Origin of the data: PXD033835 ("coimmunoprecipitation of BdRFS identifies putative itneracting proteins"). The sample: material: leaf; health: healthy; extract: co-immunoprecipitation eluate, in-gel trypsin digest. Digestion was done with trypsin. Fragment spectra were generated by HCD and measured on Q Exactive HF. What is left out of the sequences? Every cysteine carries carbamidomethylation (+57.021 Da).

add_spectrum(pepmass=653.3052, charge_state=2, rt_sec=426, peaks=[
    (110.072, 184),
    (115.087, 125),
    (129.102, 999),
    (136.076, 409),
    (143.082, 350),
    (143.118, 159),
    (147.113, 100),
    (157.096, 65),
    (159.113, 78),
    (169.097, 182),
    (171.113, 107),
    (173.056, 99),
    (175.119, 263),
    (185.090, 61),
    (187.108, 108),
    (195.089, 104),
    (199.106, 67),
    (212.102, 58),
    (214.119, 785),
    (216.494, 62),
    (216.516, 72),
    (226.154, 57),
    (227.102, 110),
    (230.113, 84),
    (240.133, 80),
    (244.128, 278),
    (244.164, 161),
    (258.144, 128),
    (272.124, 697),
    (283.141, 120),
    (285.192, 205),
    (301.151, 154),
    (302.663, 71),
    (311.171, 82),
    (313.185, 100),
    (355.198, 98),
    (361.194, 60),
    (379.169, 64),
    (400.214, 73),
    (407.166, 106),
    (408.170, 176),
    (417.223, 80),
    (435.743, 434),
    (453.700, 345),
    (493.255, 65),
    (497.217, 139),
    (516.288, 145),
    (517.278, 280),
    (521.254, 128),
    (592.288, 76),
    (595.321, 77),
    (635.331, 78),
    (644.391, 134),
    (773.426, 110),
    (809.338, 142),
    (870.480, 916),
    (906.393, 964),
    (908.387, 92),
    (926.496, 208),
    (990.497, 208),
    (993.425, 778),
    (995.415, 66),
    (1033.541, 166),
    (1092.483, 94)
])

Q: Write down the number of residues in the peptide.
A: 13 residues in total.

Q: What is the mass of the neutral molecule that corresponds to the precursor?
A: Computed: 1304.596 Da. Method: (m/z − 1.00728) × 2.

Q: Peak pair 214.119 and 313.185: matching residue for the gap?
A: Gap: 99.066 | Match: valine (V) | Residue mass: 99.068

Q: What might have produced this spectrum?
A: AAAVSPGCCSGIR
Estimated probability: 0.99
Close rivals: nothing close

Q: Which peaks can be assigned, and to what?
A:
115.087 → a2
143.082 → b2
175.119 → y1
214.119 → b3
240.133 → internal-AVS-H2O
258.144 → internal-AVS
285.192 → a4
313.185 → b4
355.198 → internal-AVSP
453.700 → y8 2+
497.217 → y9 2+
592.288 → y5
809.338 → y7
906.393 → y8
993.425 → y9
1092.483 → y10

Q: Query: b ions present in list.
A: b2, b3 and b4.